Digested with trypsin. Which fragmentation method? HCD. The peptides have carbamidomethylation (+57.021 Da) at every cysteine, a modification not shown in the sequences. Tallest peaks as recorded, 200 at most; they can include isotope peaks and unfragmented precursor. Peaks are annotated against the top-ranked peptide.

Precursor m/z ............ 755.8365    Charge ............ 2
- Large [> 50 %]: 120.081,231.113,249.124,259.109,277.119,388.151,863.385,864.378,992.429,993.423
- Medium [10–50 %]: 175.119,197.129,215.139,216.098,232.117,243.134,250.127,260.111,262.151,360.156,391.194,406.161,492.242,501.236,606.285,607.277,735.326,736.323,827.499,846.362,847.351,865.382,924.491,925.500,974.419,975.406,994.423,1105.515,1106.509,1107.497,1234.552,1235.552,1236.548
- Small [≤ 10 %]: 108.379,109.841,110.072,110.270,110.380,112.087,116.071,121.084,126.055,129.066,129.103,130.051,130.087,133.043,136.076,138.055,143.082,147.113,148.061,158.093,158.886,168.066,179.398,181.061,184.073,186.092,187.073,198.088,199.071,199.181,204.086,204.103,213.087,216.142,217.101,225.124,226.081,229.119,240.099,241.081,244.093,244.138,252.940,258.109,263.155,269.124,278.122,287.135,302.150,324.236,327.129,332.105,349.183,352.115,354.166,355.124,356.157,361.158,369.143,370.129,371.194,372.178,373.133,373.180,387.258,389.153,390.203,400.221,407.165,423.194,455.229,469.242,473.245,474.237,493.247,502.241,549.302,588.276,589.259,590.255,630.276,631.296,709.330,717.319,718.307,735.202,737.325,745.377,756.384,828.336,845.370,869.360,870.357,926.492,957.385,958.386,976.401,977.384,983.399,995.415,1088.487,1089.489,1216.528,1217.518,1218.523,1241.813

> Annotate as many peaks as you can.
- 175.119: y1 +R
- 262.151: y2 +S
- 391.194: y3 +E
- 492.242: y4 +T
- 606.285: y5 +N
- 735.326: y6 +E
- 863.385: y7 +Q
- 992.429: y8 +E
- 1105.515: y9 +L
- 1234.552: y10 +E
- 277.119: b2 +EF
- 406.161: b3 +E
- 158.093: y1-NH3
- 373.180: y3-H2O
- 588.276: y5-H2O
- 589.259: y5-NH3
- 717.319: y6-H2O
- 718.307: y6-NH3
- 845.370: y7-H2O
- 846.362: y7-NH3
- 423.194: y7-H2O^2+
- 974.419: y8-H2O
- 975.406: y8-NH3
- 1088.487: y9-NH3
- 1217.518: y10-NH3
- 259.109: b2-H2O
- 388.151: b3-H2O
- 501.236: b4-H2O
- 630.276: b5-H2O
- 249.124: a2
- 198.088: internal-NT-H2O
- 215.139: internal-EL-CO
- 216.098: internal-NT
- 225.124: internal-EL-H2O
- 226.081: internal-EN-H2O
- 240.099: internal-EQ-H2O
- 243.134: internal-EL
- 244.093: internal-EN
- 258.109: internal-EQ
- 354.166: internal-ELE-H2O
- 371.194: internal-LEQ
- 372.178: internal-ELE
- 390.203: internal-FEL
- 112.087: imm(R-NH3)
- 120.081: imm(F)
- 121.084: imm(F) 13C
- 216.142: internal-EL-CO 13C
- 217.101: internal-NT 13C
- 244.138: internal-EL 13C
- 250.127: a2 13C
- 260.111: b2-H2O 13C
- 263.155: y2 13C
- 278.122: b2 13C
- 389.153: b3-H2O 13C
- 407.165: b3 13C
- 493.247: y4 13C
- 502.241: b4-H2O 13C
- 976.401: y8-NH3 13C
- 1089.489: y9-NH3 13C
- 1106.509: y9 13C
- 1218.523: y10-NH3 13C
- 1235.552: y10 13C
- 1236.548: y10 13C2

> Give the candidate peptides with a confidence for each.
EFELEQENTESR
Confidence in the match: secure, 99%

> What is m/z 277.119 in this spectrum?
m/z 277.119 is b2: the first 2 residues (EF), charge 1+.

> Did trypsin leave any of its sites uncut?
None were missed.

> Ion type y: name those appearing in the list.
y1, y2, y3, y4, y5, y6, y7, y8, y9 and y10.